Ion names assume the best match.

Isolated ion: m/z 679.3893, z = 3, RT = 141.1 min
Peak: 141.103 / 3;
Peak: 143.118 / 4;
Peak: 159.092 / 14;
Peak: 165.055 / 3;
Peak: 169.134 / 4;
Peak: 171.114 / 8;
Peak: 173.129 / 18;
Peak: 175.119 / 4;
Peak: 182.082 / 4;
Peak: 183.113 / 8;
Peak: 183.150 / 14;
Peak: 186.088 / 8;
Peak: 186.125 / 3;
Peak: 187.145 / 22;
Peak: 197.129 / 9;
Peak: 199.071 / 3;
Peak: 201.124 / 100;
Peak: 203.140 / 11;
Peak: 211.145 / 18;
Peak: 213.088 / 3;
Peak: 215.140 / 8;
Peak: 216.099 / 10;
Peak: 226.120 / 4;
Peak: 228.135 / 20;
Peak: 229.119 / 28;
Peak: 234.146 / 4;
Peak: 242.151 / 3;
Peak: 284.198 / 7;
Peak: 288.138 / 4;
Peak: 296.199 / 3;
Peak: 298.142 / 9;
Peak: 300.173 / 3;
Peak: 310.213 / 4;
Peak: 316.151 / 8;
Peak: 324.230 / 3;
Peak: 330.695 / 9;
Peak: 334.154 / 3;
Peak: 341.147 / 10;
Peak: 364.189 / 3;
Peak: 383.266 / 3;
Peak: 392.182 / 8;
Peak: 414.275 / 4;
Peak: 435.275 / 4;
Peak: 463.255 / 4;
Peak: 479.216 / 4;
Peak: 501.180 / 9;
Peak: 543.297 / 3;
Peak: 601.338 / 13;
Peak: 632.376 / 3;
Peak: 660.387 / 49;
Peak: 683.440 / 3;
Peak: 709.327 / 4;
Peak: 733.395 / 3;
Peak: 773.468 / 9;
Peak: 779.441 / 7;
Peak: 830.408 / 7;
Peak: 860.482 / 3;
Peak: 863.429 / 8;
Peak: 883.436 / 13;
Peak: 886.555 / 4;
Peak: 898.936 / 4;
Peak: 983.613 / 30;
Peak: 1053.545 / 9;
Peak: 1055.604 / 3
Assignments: y1 +R 175.119, y3 +FI 435.275, y5 +PQ 660.387, y5++ 330.695, y6 +L 773.468, y7 +L 886.555, y8 +P 983.613, b2 +LG 171.114, b3 +L 284.198, b4 +V 383.266, b5 +C[Carbamidomethyl] 543.297, b8 +PQD 883.436, b10 +VA 1053.545, a2 143.118, PLL internal 324.230, PQD internal 341.147, C[Carbamidomethyl]PQD internal 501.180
Putative peptide: LGLVC[Carbamidomethyl]PQDVAPLLPQFIR
Probability: 0.99
Other candidates: none
PTMs: carbamidomethylation on C5
Elemental formula: C94H154N24O24S
Theoretical neutral mass: 2035.1289 Da
Mass error: +8.4 ppm
Share of listed intensity explained: 29%
Bonds covered: 11 of 17
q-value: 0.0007
Protein match: Importin N-terminal domain-containing protein (NEMVEDRAFT_v1g243273, A7S6U9)
Precursor neutral mass: 2035.146 Da

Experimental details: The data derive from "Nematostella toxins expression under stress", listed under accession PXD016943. The sample was obtained from Nematostella vectensis. Sample details: material: whole polyps (3 females pooled); strain: North Carolina population; treatment: control (20 °C, normal conditions). The protease here was trypsin. Run on Q Exactive, fragmented with HCD.